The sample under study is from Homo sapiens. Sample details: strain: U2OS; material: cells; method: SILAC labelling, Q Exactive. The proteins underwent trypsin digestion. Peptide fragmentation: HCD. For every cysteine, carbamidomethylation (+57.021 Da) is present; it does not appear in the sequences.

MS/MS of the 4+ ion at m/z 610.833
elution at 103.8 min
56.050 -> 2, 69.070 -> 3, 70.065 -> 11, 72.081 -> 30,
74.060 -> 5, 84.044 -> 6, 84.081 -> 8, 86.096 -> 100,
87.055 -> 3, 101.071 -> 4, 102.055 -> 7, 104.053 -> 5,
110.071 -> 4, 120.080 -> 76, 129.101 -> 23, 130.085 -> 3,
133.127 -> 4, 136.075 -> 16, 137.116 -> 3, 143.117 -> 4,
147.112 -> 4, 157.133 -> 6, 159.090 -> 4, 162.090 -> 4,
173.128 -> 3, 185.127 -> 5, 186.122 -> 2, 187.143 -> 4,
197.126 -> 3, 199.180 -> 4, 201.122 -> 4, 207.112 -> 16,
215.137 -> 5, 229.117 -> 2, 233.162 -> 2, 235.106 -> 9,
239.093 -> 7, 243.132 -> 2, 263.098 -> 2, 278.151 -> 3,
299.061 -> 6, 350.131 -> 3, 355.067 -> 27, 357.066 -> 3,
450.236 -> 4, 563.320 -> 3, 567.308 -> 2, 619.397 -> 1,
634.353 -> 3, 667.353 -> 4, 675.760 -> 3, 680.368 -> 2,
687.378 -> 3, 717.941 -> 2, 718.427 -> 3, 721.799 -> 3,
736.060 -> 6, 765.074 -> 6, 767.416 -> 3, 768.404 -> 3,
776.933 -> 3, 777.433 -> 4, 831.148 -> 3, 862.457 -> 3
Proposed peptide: FSFDLGKGEVIKAWDIAIATMK
Estimated confidence: 0.90
Modified residues: none
Share of listed intensity explained: 69%
Bonds covered: 8 of 21
Organism: Homo sapiens
What each peak is: 147.112 = y_1, 74.060 = y_1^2, 278.151 = y_2, 450.236 = y_4, 563.320 = y_5, 634.353 = y_6, 862.457 = y_8, 736.060 = y_20^3, 765.074 = y_21^3, 235.106 = b_2, 129.101 = y_1-H2O, 130.085 = y_1-NH3, 207.112 = a_2, 157.133 = internal IA-CO, 185.127 = internal IA, 186.122 = internal GK, 201.122 = internal DL-CO, 229.117 = internal DL, 263.098 = internal FD, 350.131 = internal SFD, 72.081 = immonium V, 84.044 = immonium E-H2O, 84.081 = immonium K-NH3, 86.096 = immonium L/I, 102.055 = immonium E, 104.053 = immonium M, 120.080 = immonium F, 159.090 = immonium W